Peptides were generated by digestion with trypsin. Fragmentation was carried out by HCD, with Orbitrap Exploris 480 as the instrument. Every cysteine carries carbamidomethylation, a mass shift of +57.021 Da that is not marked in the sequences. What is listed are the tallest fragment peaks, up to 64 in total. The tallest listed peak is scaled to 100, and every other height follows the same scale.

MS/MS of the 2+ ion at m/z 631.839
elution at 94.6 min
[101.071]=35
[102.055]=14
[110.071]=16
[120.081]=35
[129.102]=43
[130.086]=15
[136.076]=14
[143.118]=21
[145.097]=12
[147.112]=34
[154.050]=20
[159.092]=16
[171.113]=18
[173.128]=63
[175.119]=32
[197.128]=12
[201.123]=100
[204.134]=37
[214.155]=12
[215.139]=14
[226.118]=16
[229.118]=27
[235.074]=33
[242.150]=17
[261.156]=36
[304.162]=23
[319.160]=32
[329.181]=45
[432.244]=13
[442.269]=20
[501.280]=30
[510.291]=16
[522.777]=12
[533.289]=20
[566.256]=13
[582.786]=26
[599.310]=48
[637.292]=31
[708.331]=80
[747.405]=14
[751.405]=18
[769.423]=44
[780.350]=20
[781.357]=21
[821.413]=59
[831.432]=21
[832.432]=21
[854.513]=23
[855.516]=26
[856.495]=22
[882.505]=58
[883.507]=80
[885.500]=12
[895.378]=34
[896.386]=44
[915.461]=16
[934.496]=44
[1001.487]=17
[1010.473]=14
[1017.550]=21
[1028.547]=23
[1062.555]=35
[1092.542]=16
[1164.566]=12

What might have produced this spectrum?
TVQLIAAFDER
Est. probability: 0.99

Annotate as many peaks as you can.
101.071 imm(Q), 102.055 imm(E), 120.081 imm(F), 173.128 a2+, 175.119 y1+, 201.123 b2+, 304.162 y2+, 329.181 b3+, 442.269 b4+, 522.777 y9-H2O++, 566.256 y4+, 637.292 y5+, 708.331 y6+, 821.413 y7+, 934.496 y8+, 1062.555 y9+
Likely interfering peptide: DIIRPSSLLDSCTIDGK (3+, m/z 630.66): 147.112 y1+, 204.134 y2+, 229.118 b2+, 319.160 y3+, 432.244 y4+, 533.289 y5+, 769.423 b7+, 780.350 y7+, 882.505 b8+, 895.378 y8+